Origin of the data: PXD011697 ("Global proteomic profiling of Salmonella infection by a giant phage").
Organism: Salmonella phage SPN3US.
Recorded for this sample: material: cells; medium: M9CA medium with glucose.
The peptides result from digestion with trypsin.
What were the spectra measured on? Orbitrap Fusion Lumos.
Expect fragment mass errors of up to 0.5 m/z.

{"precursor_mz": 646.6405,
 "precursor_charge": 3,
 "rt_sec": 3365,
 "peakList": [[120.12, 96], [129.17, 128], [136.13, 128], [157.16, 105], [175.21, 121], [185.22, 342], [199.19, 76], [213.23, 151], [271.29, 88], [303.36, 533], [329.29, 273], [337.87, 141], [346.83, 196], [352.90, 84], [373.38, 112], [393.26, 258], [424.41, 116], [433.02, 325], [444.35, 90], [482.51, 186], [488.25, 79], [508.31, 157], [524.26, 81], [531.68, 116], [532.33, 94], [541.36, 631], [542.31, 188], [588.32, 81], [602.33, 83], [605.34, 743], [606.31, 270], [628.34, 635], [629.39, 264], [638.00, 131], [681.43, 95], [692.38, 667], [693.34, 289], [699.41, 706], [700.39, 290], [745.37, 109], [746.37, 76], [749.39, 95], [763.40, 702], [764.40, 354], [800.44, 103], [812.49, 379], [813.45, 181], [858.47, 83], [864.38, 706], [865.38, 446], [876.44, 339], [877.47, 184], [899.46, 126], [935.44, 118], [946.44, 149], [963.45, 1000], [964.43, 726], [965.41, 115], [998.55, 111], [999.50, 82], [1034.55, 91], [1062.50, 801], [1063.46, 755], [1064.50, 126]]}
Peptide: no confident match